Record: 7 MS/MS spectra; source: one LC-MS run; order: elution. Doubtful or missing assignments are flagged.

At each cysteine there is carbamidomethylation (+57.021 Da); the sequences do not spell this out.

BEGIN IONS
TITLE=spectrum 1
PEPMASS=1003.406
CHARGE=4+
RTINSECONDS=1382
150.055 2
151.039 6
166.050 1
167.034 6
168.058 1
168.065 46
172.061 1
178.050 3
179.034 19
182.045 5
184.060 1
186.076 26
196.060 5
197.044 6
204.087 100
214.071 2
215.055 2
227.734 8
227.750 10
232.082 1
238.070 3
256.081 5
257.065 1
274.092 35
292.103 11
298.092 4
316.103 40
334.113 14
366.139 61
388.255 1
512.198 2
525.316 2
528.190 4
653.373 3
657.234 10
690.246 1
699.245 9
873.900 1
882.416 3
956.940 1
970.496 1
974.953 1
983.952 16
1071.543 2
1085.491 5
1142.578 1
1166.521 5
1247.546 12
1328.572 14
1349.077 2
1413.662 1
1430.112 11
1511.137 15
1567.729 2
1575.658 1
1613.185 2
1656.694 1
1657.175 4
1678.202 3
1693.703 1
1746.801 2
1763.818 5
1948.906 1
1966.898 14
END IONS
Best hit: DAGYTNATTTDQHGLAK plus an N-glycan near 2247 Da; its composition is open (strong)
Assigned peaks: 168.065 HexNAc-2H2O oxonium | 186.076 HexNAc-H2O oxonium | 204.087 HexNAc oxonium | 274.092 NeuAc-H2O oxonium | 292.103 NeuAc oxonium | 366.139 HexHexNAc oxonium | 388.255 y4 | 512.198 HexHexNAcFuc oxonium | 525.316 y5 | 528.190 Hex2HexNAc oxonium | 653.373 y6 | 657.234 HexHexNAcNeuAc oxonium | 882.416 Y0(2+) | 970.496 y9 | 983.952 Y1(2+) | 1071.543 y10 | 1085.491 Y2(2+) | 1142.578 y11 | 1166.521 Y3(2+) | 1247.546 Y4(2+) | 1328.572 Y5(2+) | 1763.818 Y0 | 1966.898 Y1

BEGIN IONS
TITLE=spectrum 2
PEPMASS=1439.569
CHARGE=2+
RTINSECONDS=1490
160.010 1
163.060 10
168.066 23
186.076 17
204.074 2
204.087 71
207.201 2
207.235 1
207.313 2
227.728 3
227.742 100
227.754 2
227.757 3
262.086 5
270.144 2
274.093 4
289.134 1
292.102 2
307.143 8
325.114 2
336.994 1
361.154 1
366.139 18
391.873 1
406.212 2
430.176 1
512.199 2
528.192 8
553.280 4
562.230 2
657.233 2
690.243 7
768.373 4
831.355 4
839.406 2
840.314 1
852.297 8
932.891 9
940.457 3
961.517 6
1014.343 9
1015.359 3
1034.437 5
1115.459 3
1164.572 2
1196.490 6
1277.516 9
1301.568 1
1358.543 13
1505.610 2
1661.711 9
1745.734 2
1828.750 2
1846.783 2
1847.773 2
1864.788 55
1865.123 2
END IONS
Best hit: TCVSNCTASQFVCK carrying about 1216 Da of N-glycan of unsettled composition (strong)
Assigned peaks: 168.066 HexNAc-2H2O oxonium | 186.076 HexNAc-H2O oxonium | 204.087 HexNAc oxonium | 262.086 b2 | 289.134 y2-H2O | 307.143 y2 | 361.154 b3 | 366.139 HexHexNAc oxonium | 406.212 y3 | 430.176 b4-H2O | 528.192 Hex2HexNAc oxonium | 553.280 y4 | 562.230 b5 | 768.373 y6 | 831.355 Y0(2+) | 839.406 y7 | 932.891 Y1(2+) | 940.457 y8 | 1034.437 Y2(2+) | 1115.459 Y3(2+) | 1196.490 Y4(2+) | 1277.516 Y5(2+) | 1301.568 y11 | 1661.711 Y0 | 1864.788 Y1

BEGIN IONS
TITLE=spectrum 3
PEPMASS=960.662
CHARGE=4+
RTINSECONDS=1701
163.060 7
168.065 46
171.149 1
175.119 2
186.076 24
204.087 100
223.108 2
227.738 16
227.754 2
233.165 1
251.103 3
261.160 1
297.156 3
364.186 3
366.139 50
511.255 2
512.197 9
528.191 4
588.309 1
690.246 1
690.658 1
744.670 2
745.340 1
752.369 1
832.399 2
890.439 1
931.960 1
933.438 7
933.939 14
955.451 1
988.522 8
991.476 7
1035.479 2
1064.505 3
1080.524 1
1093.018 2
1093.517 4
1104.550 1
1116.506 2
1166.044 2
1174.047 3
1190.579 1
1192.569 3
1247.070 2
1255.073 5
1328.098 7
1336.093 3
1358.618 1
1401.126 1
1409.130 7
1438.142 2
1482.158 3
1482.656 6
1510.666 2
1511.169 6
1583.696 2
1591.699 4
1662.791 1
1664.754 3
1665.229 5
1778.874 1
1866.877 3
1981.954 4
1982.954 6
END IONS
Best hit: VVNCSDPGFVENAVR carrying about 2175 Da of N-glycan of unsettled composition, taking the precursor as the M+2 isotope peak (strong)
Assigned peaks: 168.065 HexNAc-2H2O oxonium | 171.149 a2 | 175.119 y1 | 186.076 HexNAc-H2O oxonium | 204.087 HexNAc oxonium | 366.139 HexHexNAc oxonium | 512.197 HexHexNAcFuc oxonium | 528.191 Hex2HexNAc oxonium | 588.309 y5 | 933.438 Y1(2+) | 933.939 Y1(2+) M+1 | 988.522 y9 | 1190.579 y11 | 1662.791 Y0

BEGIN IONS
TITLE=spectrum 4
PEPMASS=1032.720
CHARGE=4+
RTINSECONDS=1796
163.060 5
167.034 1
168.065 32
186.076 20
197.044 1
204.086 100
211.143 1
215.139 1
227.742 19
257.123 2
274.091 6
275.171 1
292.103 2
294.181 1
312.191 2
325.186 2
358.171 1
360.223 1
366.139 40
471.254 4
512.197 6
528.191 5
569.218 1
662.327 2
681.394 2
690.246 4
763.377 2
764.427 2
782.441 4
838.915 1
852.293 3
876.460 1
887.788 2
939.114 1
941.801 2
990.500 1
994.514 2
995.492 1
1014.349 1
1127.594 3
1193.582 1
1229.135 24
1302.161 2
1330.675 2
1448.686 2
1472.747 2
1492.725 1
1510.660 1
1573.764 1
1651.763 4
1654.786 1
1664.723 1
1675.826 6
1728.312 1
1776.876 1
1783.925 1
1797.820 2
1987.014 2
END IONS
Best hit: ITQQPLTPASQVNLTCQVQK, glycosylated (about 1874 Da of glycan, composition uncertain) (strong)
Assigned peaks: 168.065 HexNAc-2H2O oxonium | 186.076 HexNAc-H2O oxonium | 204.086 HexNAc oxonium | 211.143 int(PL) | 215.139 b2 | 257.123 int(QQ) | 275.171 y2 | 294.181 int(PLT-H2O) | 312.191 int(PLT) | 325.186 b3-H2O | 358.171 int(TQQ) | 366.139 HexHexNAc oxonium | 471.254 b4 | 512.197 HexHexNAcFuc oxonium | 528.191 Hex2HexNAc oxonium | 662.327 y5 | 681.394 b6 | 763.377 y6 | 764.427 b7-H2O | 782.441 b7 | 876.460 y7 | 990.500 y8 | 995.492 Y4(3+) | 1127.594 Y0(2+) | 1229.135 Y1(2+) | 1302.161 Y1+Fuc(2+) | 1330.675 Y2(2+) | 1472.747 y13 | 1492.725 Y4(2+) | 1573.764 Y5(2+) | 1783.925 y16

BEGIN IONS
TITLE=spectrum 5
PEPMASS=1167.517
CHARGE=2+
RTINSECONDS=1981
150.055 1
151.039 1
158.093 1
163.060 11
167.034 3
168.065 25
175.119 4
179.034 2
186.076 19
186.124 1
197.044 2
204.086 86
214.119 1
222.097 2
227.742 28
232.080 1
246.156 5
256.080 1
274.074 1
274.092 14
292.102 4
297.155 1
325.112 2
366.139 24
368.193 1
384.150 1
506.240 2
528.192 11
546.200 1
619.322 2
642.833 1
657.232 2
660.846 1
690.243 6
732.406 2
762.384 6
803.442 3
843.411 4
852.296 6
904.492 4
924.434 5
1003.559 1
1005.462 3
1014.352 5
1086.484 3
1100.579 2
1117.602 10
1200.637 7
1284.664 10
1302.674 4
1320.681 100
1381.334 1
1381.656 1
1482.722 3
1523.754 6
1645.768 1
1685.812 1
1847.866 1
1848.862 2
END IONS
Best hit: NVTALLMEAR plus an N-glycan near 1216 Da; its composition is open (strong)
Assigned peaks: 158.093 y1-NH3 | 168.065 HexNAc-2H2O oxonium | 175.119 y1 | 186.076 HexNAc-H2O oxonium | 186.124 a2 | 204.086 HexNAc oxonium | 214.119 b2 | 246.156 y2 | 297.155 b3-H2O | 366.139 HexHexNAc oxonium | 368.193 b4-H2O | 506.240 y4 | 528.192 Hex2HexNAc oxonium | 619.322 y5 | 660.846 Y1(2+) | 732.406 y6 | 762.384 Y2(2+) | 803.442 y7 | 843.411 Y3(2+) | 904.492 y8 | 924.434 Y4(2+) | 1003.559 y9 | 1005.462 Y5(2+) | 1117.602 Y0 | 1320.681 Y1 | 1523.754 Y2 | 1685.812 Y3 | 1847.866 Y4 | 1848.862 Y4 M+1

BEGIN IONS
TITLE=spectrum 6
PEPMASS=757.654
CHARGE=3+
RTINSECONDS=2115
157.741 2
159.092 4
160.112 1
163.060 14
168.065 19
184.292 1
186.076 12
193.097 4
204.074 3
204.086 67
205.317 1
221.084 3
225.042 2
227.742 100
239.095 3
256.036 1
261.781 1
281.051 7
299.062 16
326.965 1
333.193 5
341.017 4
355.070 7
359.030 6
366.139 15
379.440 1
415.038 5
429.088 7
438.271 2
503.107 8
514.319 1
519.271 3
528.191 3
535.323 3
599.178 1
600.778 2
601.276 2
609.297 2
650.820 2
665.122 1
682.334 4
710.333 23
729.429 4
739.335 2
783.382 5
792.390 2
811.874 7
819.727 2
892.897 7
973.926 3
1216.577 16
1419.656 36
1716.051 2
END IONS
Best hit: GYN[Glycan:HexNAc2Hex4]VTYWWK (strong)
Modified residues: an N-glycan of composition HexNAc2Hex4 on N3
Assigned peaks: 159.092 imm W | 168.065 HexNAc-2H2O oxonium | 186.076 HexNAc-H2O oxonium | 193.097 a2 | 204.086 HexNAc oxonium | 333.193 y2 | 366.139 HexHexNAc oxonium | 519.271 y3 | 528.191 Hex2HexNAc oxonium | 682.334 y4 | 710.333 Y1(2+) | 783.382 y5 | 811.874 Y2(2+) | 892.897 Y3(2+) | 973.926 Y4(2+) | 1216.577 Y0 | 1419.656 Y1

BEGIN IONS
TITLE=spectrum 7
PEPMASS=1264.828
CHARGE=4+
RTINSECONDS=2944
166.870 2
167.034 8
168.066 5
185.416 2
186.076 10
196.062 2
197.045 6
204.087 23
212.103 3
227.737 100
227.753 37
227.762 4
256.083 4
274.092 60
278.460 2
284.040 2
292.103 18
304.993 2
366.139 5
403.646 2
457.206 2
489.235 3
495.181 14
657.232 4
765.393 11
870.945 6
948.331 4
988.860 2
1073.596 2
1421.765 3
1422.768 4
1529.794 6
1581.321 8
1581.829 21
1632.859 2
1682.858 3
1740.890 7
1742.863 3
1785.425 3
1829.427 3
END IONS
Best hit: unidentified

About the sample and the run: Protease used: trypsin. The data were collected using HCD fragmentation.